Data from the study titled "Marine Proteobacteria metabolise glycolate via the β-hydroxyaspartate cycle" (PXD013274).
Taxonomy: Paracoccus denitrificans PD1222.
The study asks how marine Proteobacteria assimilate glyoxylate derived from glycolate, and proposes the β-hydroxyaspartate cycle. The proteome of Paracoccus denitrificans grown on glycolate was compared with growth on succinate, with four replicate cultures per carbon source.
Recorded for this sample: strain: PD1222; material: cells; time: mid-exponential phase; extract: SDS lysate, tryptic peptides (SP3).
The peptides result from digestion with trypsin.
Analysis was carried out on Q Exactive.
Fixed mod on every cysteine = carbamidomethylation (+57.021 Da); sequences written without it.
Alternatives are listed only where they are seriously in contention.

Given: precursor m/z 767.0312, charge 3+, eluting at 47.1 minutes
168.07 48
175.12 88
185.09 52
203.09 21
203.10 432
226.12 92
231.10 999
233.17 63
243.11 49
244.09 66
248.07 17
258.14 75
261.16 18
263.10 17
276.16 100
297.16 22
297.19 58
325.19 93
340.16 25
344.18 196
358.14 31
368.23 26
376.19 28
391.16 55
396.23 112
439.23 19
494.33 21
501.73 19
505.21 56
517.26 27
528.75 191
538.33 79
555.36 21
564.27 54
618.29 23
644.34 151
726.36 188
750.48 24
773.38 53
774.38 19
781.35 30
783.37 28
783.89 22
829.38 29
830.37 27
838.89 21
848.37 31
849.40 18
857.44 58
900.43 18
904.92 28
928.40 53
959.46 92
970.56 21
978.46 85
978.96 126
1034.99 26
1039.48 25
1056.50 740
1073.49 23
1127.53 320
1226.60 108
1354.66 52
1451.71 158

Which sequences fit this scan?
TEIFDQNPGAVAPGEEPRDEK
Certainty: 99%
Other possibilities: -

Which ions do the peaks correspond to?
276.16 = y2, 644.34 = y5, 773.38 = y6, 959.46 = y8, 1056.50 = y9, 528.75 = y9 2+, 1127.53 = y10, 564.27 = y10 2+, 1226.60 = y11, 1354.66 = y13, 1451.71 = y14, 726.36 = y14 2+, 783.37 = y15 2+, 904.92 = y17 2+, 978.46 = y18 2+, 1034.99 = y19 2+, 231.10 = b2, 344.18 = b3, 848.37 = b7, 1073.49 = b10, 258.14 = y2-H2O, 1039.48 = y9-NH3, 774.38 = y15-H2O 2+, 838.89 = y16-NH3 2+, 830.37 = b7-H2O, 928.40 = b8-NH3, 203.10 = a2, 226.12 = int PGA, 233.17 = int IF-CO, 243.11 = int QN, 244.09 = int DQ, 261.16 = int IF, 263.10 = int FD, 325.19 = int PGAV, 358.14 = int DQN, 376.19 = int IFD, 391.16 = int FDQ, 396.23 = int PGAVA, 505.21 = int FDQN, 978.96 = y18 2+ iso1

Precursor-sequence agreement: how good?
The calculated m/z comes out at 767.0327, for an error of -2.0 ppm.

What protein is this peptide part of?
TonB-dependent receptor (Pden_2046, A1B3P4), residues 360 to 380.

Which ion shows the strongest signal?
Ion b2 is the peak at m/z 231.10: the first 2 residues (TE), charge 1+.